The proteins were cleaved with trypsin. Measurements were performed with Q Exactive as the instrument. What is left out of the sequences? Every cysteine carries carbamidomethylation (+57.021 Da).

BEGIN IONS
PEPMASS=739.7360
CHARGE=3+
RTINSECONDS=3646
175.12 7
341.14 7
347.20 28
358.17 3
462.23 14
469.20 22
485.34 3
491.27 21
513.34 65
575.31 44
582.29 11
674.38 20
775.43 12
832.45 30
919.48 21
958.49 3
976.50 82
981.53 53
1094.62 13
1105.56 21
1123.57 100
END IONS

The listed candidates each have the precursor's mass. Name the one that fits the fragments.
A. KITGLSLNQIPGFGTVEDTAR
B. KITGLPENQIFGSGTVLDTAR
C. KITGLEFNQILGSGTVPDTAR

KITGLPENQIFGSGTVLDTAR, listed as B. b and y ions that find a matching peak: 4 for A, 14 for B and 4 for C.

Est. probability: 99%
What each peak is: 175.12 (y1+), 341.14 (internal PEN), 347.20 (y3+), 462.23 (y4+), 469.20 (internal PENQ), 485.34 (a5+), 491.27 (b9++), 513.34 (b5+), 575.31 (y5+), 582.29 (internal PENQI), 674.38 (y6+), 775.43 (y7+), 832.45 (y8+), 919.48 (y9+), 958.49 (y10-H2O+), 976.50 (y10+), 981.53 (b9+), 1094.62 (b10+), 1105.56 (y11-H2O+), 1123.57 (y11+)